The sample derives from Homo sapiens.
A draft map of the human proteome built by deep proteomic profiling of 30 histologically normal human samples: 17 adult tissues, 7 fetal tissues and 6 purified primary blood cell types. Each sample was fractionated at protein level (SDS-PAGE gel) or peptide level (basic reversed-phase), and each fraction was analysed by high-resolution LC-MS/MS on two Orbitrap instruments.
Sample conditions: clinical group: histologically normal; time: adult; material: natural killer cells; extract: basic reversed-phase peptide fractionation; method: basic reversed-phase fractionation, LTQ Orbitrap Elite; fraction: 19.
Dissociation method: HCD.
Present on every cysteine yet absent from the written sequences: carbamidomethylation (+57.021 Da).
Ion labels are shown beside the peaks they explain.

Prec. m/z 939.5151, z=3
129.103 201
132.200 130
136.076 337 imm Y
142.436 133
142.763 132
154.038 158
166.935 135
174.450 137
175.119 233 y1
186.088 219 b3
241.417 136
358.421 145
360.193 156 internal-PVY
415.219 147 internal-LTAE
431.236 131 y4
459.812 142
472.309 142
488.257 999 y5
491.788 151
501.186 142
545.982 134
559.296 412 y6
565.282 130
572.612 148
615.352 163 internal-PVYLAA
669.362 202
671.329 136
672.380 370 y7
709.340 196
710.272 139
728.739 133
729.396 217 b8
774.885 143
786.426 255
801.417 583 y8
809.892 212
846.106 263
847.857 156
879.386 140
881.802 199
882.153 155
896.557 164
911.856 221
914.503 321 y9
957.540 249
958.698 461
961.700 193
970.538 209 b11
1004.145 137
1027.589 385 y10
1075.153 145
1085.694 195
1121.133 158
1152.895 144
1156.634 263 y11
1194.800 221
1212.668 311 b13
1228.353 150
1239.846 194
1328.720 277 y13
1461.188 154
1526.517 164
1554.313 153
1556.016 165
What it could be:
- GAGAPVYLAAVLEYLTAEILELAGNAAR, probability 99%
Modifications: none | Molecular formula: C128H206N32O39 | Theoretical neutral mass: 2815.5120 Da | Error: +4.1 ppm | Order taken from the database: G1-G3, A4-L8, A9-V11, L12-E13, Y14-L15, T16-A17, N25-A27